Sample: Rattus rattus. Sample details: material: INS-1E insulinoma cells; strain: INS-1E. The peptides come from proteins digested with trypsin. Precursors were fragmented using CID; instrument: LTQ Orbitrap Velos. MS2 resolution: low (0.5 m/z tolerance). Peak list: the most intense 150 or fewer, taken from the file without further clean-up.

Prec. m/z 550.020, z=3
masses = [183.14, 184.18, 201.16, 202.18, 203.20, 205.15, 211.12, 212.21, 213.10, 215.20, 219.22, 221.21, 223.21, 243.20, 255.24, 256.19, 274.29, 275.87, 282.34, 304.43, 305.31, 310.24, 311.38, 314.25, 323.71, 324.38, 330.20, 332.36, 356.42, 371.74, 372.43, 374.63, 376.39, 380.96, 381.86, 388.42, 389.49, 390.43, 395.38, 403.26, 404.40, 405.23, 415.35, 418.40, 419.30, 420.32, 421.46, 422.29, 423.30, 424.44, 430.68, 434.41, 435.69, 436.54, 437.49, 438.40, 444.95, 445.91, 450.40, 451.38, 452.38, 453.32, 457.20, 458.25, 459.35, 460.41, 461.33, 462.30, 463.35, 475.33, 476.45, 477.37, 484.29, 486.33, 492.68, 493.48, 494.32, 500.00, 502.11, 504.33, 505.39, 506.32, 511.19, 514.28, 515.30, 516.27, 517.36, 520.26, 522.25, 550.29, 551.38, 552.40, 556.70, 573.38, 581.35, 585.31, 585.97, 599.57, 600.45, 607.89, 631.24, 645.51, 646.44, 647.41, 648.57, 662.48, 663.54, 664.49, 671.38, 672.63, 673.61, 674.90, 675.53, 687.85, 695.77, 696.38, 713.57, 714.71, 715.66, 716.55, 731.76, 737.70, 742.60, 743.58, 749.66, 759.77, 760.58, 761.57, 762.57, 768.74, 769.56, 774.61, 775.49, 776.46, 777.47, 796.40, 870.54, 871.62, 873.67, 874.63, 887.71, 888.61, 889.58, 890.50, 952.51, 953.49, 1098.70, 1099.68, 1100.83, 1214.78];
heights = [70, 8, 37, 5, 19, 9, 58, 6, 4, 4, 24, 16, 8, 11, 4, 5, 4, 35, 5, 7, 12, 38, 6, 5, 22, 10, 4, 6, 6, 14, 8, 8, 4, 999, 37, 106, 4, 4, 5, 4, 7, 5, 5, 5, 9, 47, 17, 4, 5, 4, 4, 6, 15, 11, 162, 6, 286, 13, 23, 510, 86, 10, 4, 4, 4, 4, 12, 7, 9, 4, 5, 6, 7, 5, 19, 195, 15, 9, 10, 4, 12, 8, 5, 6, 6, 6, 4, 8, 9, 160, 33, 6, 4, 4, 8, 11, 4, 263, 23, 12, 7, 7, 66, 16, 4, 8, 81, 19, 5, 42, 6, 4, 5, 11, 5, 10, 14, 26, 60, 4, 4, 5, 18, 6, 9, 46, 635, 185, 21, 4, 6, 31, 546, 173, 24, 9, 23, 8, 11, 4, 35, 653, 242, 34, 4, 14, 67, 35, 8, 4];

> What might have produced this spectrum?
- [iTRAQ8plex]-DLLELPIVK[iTRAQ8plex] (prob. 99%)

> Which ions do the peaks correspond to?
- 380.96: y4 2+
- 888.61: b5
- 760.58: y4
- 775.49: b4
- 451.38: y1
- 444.95: b5 2+
- 599.57: b8 2+
- 889.58: b5 isotope
- 493.48: b6 2+
- 761.57: y4 isotope
- 776.46: b4 isotope
- 437.49: y5 2+
- 388.42: b4 2+
- 452.38: y1 isotope
- 663.54: y3
- 1098.70: b7
- 646.44: b3
- 420.32: b1
- 1099.68: b7 isotope
- 275.87: y2 2+
- 870.54: b5-H2O
- 664.49: y3 isotope
- 421.46: b1 isotope
- 647.41: b3 isotope
- 871.62: b5-H2O isotope

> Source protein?
Nuclear pore complex protein Nup98-Nup96 (Nup98, P49793, Rattus norvegicus), residues 1258 to 1266.

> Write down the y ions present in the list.
y1, y2, y3, y4 and y5.

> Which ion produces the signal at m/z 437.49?
What appears at m/z 437.49 is y5 2+, namely the last 5 residues (LPIVK), charge 2+.